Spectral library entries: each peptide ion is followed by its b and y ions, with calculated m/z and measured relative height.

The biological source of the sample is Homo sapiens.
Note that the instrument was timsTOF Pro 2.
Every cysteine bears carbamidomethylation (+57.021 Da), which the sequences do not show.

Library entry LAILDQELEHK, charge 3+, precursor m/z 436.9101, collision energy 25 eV
284.172 [327] y2
298.213 [474] b3
392.203 [451] y6^2+
411.297 [192] b4
413.214 [231] y3
449.717 [542] y7^2+
506.259 [796] y8^2+
526.298 [152] y4
526.324 [390] b5
562.801 [610] y9^2+
598.320 [892] y10^2+
654.382 [406] b6
655.341 [576] y5
783.400 [694] y6
783.425 [356] b7
898.427 [999] y7
1011.511 [598] y8

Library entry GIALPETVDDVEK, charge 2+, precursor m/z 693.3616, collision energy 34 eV
242.150 [606] b3
375.224 [649] y3
452.287 [385] b5
605.278 [314] y5
704.346 [350] y6
805.394 [421] y7
934.436 [478] y8
1031.489 [999] y9
1144.573 [414] y10
1215.610 [71] y11

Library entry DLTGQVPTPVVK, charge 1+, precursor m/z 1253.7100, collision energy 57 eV
442.302 [375] y4
515.246 [363] b5
614.314 [704] b6
640.403 [999] y6
739.471 [397] y7
812.415 [114] b8
867.530 [511] y8
909.468 [431] b9
924.551 [250] y9
1008.536 [261] b10
1025.599 [840] y10
1107.604 [670] b11
1138.683 [238] y11

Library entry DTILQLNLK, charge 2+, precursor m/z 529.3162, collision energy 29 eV
217.082 [95] b2
260.197 [108] y2
330.166 [132] b3
374.240 [82] y3
443.250 [106] b4
487.324 [175] y4
571.309 [103] b5
615.382 [466] y5
684.393 [61] b6
728.466 [999] y6
798.436 [57] b7
841.551 [353] y7
911.520 [82] b8

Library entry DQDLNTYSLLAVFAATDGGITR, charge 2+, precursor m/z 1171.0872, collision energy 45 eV
503.294 [530] y5
586.247 [439] b5
618.321 [575] y6
719.368 [772] y7
790.405 [379] y8
861.442 [999] y9
1008.511 [379] y10
1050.474 [848] b9
1107.579 [696] y11
1178.616 [848] y12
1491.817 [711] y15

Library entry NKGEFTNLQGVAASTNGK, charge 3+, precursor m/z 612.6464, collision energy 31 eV
318.177 [420] y3
374.203 [225] y8^2+
396.188 [294] b7^2+
419.225 [316] y4
429.209 [376] b4
452.730 [329] b8^2+
466.743 [337] y10^2+
506.257 [290] y5
516.759 [212] b9^2+
545.270 [272] b10^2+
576.278 [407] b5
577.294 [649] y6
594.804 [363] b11^2+
630.323 [290] b12^2+
630.831 [290] y13^2+
648.331 [999] y7
677.325 [255] b6
747.400 [238] y8
791.368 [726] b7
804.421 [489] y9
904.452 [264] b8
932.480 [277] y10
1032.511 [221] b9
1045.564 [108] y11
1089.532 [104] b10
1188.601 [212] b11
1259.638 [52] b12

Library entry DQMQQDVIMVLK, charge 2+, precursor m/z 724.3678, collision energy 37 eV
244.093 [999] b2
260.197 [294] y2
359.265 [274] y3
375.133 [655] b3
490.306 [286] y4
503.192 [348] b4
603.390 [601] y5
631.250 [307] b5
702.458 [444] y6
746.277 [41] b6
817.485 [559] y7
845.346 [166] b7
945.544 [498] y8
958.430 [141] b8
1073.602 [394] y9
1089.470 [290] b9
1188.539 [203] b10
1204.643 [348] y10

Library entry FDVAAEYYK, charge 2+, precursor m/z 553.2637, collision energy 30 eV
263.103 [301] b2
310.176 [244] y2
362.171 [237] b3
433.208 [276] b4
473.239 [216] y3
602.282 [276] y4
633.288 [110] b6
673.319 [361] y5
744.356 [999] y6
796.351 [156] b7
843.425 [822] y7
958.452 [684] y8